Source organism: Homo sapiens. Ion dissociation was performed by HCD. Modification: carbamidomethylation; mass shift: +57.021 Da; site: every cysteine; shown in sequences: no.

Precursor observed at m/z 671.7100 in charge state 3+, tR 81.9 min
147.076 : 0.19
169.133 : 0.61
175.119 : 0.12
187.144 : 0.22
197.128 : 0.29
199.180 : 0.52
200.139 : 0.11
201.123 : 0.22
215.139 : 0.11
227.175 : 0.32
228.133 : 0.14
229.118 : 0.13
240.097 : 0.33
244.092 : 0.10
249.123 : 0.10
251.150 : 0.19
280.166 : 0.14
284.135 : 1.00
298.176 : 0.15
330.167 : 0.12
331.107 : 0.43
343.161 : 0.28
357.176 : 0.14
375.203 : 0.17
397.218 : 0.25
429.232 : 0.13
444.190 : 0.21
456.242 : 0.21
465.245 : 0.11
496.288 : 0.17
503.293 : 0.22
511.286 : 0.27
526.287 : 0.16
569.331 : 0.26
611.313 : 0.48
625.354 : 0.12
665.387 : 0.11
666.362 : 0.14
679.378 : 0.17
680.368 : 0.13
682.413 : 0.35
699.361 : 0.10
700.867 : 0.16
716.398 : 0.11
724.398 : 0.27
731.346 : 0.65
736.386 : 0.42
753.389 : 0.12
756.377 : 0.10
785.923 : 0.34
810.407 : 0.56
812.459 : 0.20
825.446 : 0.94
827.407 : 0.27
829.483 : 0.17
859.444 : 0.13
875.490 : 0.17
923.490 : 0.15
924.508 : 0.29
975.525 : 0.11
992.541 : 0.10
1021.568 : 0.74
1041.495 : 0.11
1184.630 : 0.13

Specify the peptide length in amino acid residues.
The peptide has 17 residues.

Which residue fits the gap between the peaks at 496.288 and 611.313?
The gap equals 115.025 and corresponds to aspartate (D), which has a residue mass of 115.027.

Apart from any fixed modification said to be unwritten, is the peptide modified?
The answer is no.

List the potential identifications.
* IIVENLFYPVTLDVLHQ	confident, 99%

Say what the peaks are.
147.076 y1, 169.133 internal PV-CO, 187.144 internal TL-CO, 197.128 internal PV, 199.180 a2, 200.139 internal NL-CO, 201.123 internal VT, 215.139 internal TL, 227.175 b2, 228.133 internal NL, 229.118 internal VE, 244.092 internal EN, 251.150 internal LH, 280.166 internal PVT-H2O, 284.135 y2, 298.176 internal PVT, 330.167 internal TLD, 343.161 internal VEN, 357.176 internal ENL, 375.203 internal NLF, 397.218 y3, 429.232 internal VTLD, 456.242 internal IVEN, 465.245 internal DVLH, 496.288 y4, 511.286 y9++, 526.287 internal PVTLD, 569.331 b5, 611.313 y5, 625.354 internal PVTLDV, 665.387 b6-NH3, 682.413 b6, 724.398 y6, 812.459 b7-NH3, 825.446 y7, 829.483 b7, 924.508 y8, 975.525 b8-NH3, 992.541 b8, 1021.568 y9, 1184.630 y10

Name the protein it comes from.
Polypyrimidine tract-binding protein 1 (PTBP1, P26599), residues 186 to 202.

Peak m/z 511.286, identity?
m/z 511.286 is labelled y9++, which refers to the last 9 residues (PVTLDVLHQ), charge 2+.

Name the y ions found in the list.
y1, y2, y3, y4, y5, y6, y7, y8, y9 and y10.